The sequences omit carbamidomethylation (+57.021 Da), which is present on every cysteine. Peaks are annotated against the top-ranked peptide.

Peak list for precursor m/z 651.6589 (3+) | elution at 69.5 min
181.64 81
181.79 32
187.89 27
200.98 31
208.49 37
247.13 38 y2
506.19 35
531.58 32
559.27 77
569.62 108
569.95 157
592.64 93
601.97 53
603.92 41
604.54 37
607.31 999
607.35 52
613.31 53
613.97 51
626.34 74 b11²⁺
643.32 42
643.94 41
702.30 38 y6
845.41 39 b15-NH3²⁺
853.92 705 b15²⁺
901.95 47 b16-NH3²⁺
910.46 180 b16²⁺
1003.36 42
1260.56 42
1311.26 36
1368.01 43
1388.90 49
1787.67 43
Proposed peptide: WEEIKNIPGALDPNEID (confidence 60%)
Observed mass: 1951.955 Da

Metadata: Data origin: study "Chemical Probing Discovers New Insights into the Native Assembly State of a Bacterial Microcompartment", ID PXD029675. Sample species: Salmonella enterica subsp. enterica serovar Typhimurium str. LT2. Conditions of this sample: strain: LT2; treatment: DSSO cross-linker. The proteins were cleaved with trypsin. Spectra were recorded on Orbitrap Fusion Lumos using CID fragmentation.